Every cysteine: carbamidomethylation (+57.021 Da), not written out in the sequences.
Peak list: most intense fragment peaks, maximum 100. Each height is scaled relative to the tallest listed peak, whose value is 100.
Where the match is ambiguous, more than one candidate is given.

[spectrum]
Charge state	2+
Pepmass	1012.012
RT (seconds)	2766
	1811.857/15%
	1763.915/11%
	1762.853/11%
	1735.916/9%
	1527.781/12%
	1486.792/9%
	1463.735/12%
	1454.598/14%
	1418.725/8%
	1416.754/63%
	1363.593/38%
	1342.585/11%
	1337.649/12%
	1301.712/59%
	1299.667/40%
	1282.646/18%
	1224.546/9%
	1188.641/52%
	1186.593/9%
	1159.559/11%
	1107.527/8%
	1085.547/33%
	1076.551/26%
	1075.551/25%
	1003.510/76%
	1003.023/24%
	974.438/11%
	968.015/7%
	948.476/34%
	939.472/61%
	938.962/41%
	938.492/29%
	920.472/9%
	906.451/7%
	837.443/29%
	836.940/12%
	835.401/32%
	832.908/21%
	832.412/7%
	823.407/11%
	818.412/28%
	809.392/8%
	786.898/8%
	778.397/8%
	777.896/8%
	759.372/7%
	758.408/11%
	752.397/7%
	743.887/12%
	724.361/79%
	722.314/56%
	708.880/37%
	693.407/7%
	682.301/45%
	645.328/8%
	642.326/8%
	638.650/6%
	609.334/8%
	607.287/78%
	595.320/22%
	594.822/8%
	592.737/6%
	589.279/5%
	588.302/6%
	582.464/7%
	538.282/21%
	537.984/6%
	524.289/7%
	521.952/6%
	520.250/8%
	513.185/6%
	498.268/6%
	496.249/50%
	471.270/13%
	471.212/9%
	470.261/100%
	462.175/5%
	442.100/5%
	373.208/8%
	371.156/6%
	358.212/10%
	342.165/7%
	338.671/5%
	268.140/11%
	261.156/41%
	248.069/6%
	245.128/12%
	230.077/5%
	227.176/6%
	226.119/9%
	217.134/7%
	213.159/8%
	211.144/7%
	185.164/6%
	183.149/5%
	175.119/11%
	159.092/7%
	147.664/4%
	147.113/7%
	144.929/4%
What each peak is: 147.113: y1+ +K | 261.156: y2+ +N | 520.250: y4+ +CV | 607.287: y5+ +S | 722.314: y6+ +D | 835.401: y7+ +I | 948.476: y8+ +L | 1085.547: y9+ +H | 1186.593: y10+ +T | 1299.667: y11+ +L | 1527.781: y13+ +ID | 268.140: b2+ +(-17.03)-QR | 496.249: b4+ +LD | 609.334: b5+ +I | 724.361: b6+ +D | 837.443: b7+ +L | 938.492: b8+ +T | 1075.551: b9+ +H | 538.282: b9++ | 1188.641: b10+ +L | 594.822: b10++ | 1301.712: b11+ +I | 1416.754: b12+ +D | 708.880: b12++ | 752.397: b13++ +S | 832.412: b14++ +C | 1762.853: b15+ +V | 938.962: b16++ +N | 589.279: y5-H2O+ | 1282.646: y11-NH3+ | 920.472: b8-H2O+ | 743.887: b13-NH3++ | 823.407: b14-H2O++ | 1003.023: p-H2O++ | 1003.510: p-NH3++ | 227.176: internal LI | 248.069: internal SC | 939.472: b16++ iso1 | 1076.551: b9+ iso1
Possible sequences: {"(-17.03)-QRLDIDLTHLIDSCVNK": "90%"}
Molecular formula: C86H143N25O29S
Theoretical neutral mass: 2022.0204 Da
Explained intensity: 62%
Neutral mass: 2022.009 Da

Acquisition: Organism: Homo sapiens. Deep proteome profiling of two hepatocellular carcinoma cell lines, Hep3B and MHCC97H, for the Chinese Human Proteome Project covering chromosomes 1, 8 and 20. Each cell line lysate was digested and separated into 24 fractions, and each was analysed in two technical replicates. Recorded for this sample: run type: fraction series; strain: MHCC97H; material: cells; health: hepatocellular carcinoma; method: Q Exactive, data-dependent LC-MS/MS; fraction: fraction 12. Fragmented using HCD.